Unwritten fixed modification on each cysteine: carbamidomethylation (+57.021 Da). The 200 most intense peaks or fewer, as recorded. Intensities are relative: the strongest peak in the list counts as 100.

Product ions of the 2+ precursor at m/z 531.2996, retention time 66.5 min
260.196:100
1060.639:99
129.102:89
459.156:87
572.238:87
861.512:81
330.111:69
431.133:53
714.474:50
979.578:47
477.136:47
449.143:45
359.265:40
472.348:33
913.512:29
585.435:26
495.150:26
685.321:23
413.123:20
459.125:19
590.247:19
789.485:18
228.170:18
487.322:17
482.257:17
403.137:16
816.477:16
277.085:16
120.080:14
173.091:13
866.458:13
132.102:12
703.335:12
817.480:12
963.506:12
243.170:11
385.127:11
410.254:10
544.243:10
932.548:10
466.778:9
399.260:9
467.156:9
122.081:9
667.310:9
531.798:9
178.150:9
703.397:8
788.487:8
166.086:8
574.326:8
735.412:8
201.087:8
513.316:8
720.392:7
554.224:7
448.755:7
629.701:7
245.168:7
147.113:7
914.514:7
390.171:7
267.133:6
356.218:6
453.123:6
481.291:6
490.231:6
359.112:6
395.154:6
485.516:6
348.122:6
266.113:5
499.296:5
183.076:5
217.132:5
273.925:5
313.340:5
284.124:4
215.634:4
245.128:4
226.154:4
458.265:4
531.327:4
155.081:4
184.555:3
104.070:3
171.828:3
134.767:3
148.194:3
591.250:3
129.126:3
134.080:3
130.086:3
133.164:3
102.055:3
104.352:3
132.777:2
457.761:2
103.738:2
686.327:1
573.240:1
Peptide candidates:
#1 EAM(ox)ELIVKL, probability 99%
Modifications: oxidation on M3
Formula: C47H84N10O15S
Theoretical neutral mass: 1060.5838 Da
Species: Homo sapiens
Observed mass: 1060.585 Da
Stretches of unproven order: none
Peak labels:
ion	m/z
y1	132.102
y2	260.196
y3	359.265
y4	472.348
y5	585.435
y6	714.474
y7	861.512
y8	932.548
y8^2	466.778
b2	201.087
b3	348.122
b5	590.247
b6	703.335
y2-NH3	243.170
y8-NH3^2	458.265
b2-H2O	183.076
b3-CH4SO	284.124
b3-H2O	330.111
b4-H2O	459.156
b5-H2O	572.238
b6-H2O	685.321
a1	102.055
a2	173.091
precursor-CH4SO^2	499.296
int. VK	228.170
int. M(ox)E	277.085
int. ELI	356.218
int. M(ox)EL	390.171
b5-H2O+i	573.240
b5+i	591.250
b6-H2O+i	686.327

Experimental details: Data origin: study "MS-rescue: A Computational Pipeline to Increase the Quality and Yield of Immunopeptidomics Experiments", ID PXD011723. Organism: Homo sapiens. Immunopeptidomics of the Jurkat T-cell leukemia line, in which HLA class I peptides were isolated after cell lysis with different detergents at concentrations above or below their critical micelle concentration. The data serve to test a computational pipeline that refines peptide-spectrum assignment using the HLA allele binding specificities of the cell line. Enzyme: none (no digestion step). MS/MS acquired on Orbitrap Fusion Lumos.